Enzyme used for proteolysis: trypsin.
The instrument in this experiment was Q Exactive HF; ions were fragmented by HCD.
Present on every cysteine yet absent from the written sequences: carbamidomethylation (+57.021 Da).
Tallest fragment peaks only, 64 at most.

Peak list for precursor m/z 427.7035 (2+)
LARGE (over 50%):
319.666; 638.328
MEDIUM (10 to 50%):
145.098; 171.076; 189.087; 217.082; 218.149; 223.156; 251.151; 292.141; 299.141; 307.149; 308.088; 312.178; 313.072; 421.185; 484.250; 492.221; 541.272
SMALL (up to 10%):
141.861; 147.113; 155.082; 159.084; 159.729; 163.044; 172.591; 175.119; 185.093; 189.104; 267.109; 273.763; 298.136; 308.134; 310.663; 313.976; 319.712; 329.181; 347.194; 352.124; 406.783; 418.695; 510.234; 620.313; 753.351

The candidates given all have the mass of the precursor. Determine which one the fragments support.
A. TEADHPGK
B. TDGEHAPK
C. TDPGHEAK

C

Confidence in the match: high, 99%
Fragment annotation: 147.113 y1; 218.149 y2; 347.194 y3; 484.250 y4; 541.272 y5; 638.328 y6; 319.666 y6++; 753.351 y7; 217.082 b2; 329.181 y3-H2O; 620.313 y6-H2O; 310.663 y6-H2O++; 189.087 a2; 418.695 parent-H2O++; 155.082 internal PG; 267.109 internal HE; 292.141 internal PGH; 421.185 internal PGHE; 492.221 internal PGHEA